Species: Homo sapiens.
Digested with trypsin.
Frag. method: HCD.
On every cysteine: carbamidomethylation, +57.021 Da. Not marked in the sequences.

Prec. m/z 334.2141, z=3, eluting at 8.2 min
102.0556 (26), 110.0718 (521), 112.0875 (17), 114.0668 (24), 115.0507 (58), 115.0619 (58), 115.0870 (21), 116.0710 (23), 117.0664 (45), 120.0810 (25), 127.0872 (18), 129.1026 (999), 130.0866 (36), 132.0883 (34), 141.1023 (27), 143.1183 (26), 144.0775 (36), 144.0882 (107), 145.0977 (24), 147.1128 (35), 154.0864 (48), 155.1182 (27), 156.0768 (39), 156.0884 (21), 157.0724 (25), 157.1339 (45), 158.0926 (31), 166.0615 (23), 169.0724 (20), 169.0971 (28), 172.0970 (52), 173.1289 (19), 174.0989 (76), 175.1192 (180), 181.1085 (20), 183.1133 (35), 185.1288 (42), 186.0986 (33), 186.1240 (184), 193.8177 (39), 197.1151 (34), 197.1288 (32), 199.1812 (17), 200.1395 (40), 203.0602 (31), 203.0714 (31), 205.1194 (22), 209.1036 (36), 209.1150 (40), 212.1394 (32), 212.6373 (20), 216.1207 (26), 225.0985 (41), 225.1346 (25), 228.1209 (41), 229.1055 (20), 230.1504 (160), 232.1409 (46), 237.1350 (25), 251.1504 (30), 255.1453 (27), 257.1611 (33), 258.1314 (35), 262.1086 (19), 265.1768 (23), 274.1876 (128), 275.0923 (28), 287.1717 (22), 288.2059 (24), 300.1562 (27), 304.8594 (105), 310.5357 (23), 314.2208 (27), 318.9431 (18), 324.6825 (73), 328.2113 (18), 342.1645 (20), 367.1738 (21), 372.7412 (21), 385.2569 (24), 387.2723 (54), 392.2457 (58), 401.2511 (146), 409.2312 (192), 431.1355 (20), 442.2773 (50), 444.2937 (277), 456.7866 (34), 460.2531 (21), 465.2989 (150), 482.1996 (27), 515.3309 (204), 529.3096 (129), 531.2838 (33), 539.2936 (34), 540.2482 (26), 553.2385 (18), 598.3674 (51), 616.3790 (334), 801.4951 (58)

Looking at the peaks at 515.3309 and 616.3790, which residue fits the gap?
The match is threonine (T): gap 101.0481, residue mass 101.0477.

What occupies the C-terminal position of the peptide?
Arginine, symbol R.

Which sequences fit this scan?
AKGKTAGLVR (secure)

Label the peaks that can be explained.
175.1192  y1
274.1876  y2
387.2723  y3
444.2937  y4
515.3309  y5
616.3790  y6
372.7412  y7++
801.4951  y8
401.2511  y8++
465.2989  y9++
310.5357  y9+++
200.1395  b2
257.1611  b3
385.2569  b4
158.0926  y1-NH3
598.3674  y6-H2O
392.2457  y8-H2O++
456.7866  y9-NH3++
183.1133  b2-NH3
120.0810  b3-H2O++
328.2113  parent-H2O+++
287.1717  internal GKT
314.2208  internal KGK
112.0875  immonium R-NH3